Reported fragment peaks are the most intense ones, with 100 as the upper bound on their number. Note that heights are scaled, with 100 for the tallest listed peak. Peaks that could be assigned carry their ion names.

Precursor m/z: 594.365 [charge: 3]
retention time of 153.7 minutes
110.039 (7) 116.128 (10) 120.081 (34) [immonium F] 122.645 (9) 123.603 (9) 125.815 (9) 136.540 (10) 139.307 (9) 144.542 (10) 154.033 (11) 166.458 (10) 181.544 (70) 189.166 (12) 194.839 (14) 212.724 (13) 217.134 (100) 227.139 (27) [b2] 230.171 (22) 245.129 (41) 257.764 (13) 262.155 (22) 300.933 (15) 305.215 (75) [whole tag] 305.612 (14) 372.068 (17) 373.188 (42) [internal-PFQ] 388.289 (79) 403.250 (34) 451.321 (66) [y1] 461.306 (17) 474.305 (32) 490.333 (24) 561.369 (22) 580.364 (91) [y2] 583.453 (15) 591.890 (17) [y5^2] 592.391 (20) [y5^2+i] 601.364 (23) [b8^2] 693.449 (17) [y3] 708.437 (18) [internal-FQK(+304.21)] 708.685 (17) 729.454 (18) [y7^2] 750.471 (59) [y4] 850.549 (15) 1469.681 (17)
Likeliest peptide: (+42.01)-ALPFQK(+304.21)GLEK(+304.21)
Confidence: 99%
Other candidates: nothing close
Modifications: acetylation on the N-terminus, a TMTpro tag on K6 and a TMTpro tag on K10
Chemical formula: C71[13C]14H139N15[15N]4O21
Calculated mass: 1780.0744 Da
Explained intensity: 41%
Bond coverage: 7 of 9
Observed mass: 1780.073 Da
Order taken from the database: A1-L2, F4-Q5

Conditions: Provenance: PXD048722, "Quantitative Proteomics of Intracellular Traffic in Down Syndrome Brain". The sample originates from Mus musculus. The sample: strain: Ts65Dn x B6C3F1 offspring; material: cerebral cortex synaptic fraction; extract: Triton-insoluble synaptic fraction. enzyme=trypsin. These spectra were measured on Orbitrap Fusion.